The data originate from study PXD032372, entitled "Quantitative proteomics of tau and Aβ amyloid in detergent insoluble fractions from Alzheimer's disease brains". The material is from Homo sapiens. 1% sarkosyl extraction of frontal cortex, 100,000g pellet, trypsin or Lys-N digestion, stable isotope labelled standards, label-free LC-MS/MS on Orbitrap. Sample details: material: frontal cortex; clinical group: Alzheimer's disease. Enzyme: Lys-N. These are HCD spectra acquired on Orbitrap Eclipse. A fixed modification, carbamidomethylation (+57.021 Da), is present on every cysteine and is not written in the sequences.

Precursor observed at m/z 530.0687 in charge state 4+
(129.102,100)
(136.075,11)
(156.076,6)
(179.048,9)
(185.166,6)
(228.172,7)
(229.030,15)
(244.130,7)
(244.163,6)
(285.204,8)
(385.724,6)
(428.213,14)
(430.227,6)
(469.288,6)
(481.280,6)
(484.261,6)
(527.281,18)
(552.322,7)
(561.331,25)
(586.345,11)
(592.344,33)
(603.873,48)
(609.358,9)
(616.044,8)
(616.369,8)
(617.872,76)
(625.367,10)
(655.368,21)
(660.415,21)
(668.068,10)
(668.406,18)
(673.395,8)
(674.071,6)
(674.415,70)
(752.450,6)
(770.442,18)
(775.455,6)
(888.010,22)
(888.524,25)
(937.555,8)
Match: KRPAVASARPSILPSKDVKP
Chance of being right: 0.99
Next best: none found
PTMs: none | Mass error: -1.1 ppm | Intensity explained: 60% | Backbone bonds with an ion: 10 of 19 | From protein: Microtubule-associated protein 4 (MAP4, P27816) | Protein's organism: Homo sapiens | Order not shown by the fragments: K1-R2, P3-R9, P10-S11, K16-D17
Annotated peaks: VK internal at 228.17, KD internal at 244.13, y2 at 244.16, b2 at 285.20, y7++ at 385.72, PSKD internal at 428.21, SKDV internal at 430.23, b9++ at 469.29, PSKDV internal at 527.28, b11-H2O++ at 552.32, b11++ at 561.33, y5 at 586.35, b17+++ at 592.34, b12-NH3++ at 609.36, b12++ at 617.87, b18+++ at 625.37, y6-H2O at 655.37, b19+++ at 668.07, b19+++ M+1 at 668.41, y6 at 673.40, b13++ at 674.42, y7 at 770.44, b17++ at 888.01, b9 at 937.56